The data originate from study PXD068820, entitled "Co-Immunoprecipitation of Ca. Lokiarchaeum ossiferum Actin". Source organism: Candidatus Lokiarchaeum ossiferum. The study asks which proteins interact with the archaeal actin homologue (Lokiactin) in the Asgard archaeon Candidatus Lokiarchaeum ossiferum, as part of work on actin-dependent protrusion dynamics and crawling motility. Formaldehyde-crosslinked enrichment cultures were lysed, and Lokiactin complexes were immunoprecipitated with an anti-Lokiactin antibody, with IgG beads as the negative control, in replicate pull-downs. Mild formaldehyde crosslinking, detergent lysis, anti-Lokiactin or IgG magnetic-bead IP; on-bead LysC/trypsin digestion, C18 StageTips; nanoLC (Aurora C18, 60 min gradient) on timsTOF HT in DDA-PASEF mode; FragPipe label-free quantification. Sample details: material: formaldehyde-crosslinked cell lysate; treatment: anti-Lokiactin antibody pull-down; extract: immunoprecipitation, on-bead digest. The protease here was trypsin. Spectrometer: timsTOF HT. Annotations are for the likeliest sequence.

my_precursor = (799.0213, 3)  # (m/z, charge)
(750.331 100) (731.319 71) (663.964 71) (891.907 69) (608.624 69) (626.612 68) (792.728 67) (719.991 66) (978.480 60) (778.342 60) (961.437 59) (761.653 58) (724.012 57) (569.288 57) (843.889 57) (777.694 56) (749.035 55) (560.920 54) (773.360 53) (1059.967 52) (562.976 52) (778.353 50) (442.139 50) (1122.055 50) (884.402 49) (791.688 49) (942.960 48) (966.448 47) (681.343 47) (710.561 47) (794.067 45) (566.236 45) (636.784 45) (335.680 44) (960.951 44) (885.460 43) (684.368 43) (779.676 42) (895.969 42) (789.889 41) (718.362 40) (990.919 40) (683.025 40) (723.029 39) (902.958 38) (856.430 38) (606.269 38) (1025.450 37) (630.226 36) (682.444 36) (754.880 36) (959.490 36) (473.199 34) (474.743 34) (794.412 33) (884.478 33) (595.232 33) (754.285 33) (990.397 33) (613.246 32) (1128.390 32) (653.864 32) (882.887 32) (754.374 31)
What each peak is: {"y14++": 754.880, "y17++": 891.907, "b6": 613.246, "b19++": 990.397, "y13-H2O++": 681.343, "b6-H2O": 595.232, "b7-CH4SO": 606.269, "precursor-CH4SO+++": 777.694}
Potential peptides:
1. FGGFGM[Oxidation]GGC[Carbamidomethyl]EPEHM[Oxidation]GLSPVPATK 60%
Observed mass: 2394.042 Da